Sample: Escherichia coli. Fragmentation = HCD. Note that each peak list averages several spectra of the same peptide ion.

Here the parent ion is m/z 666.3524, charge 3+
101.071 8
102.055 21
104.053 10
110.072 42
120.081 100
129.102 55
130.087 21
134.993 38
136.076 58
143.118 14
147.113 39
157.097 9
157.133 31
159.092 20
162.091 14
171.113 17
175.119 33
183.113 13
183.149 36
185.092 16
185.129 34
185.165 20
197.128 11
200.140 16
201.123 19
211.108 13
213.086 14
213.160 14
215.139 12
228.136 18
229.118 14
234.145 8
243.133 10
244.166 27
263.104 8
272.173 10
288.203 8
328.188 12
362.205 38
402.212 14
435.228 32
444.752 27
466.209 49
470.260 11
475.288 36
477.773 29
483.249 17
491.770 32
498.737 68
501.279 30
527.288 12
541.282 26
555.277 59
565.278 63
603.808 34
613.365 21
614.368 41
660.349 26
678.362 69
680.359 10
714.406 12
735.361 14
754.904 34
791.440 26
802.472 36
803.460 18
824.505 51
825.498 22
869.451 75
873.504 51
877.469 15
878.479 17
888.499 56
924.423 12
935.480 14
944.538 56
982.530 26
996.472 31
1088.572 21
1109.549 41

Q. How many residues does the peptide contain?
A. The peptide has 17 residues.

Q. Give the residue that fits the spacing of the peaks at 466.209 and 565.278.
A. The gap is 99.069, which matches valine (V), residue mass 99.068.

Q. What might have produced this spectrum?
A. LAEFHHFNLPLLVGM(ox)SR
Probability correct: 0.99

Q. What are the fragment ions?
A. 120.081 is imm. F, 678.362 is y6, 498.737 is b8(2+), 565.278 is y5, 555.277 is b9(2+), 888.499 is y8, 824.505 is y8-64, 466.209 is y4, 110.072 is imm. H, 614.368 is y6-64, 1109.549 is b9, 185.129 is b2, 603.808 is b10(2+), 175.119 is y1, 157.133 is a2, 996.472 is b8, 501.279 is y5-64, 444.752 is y8(2+), 660.349 is b11(2+), 791.440 is y7, 825.498 is y8-64 isotope, 102.055 is imm. E, 735.361 is b6, 402.212 is y4-64, 104.053 is imm. M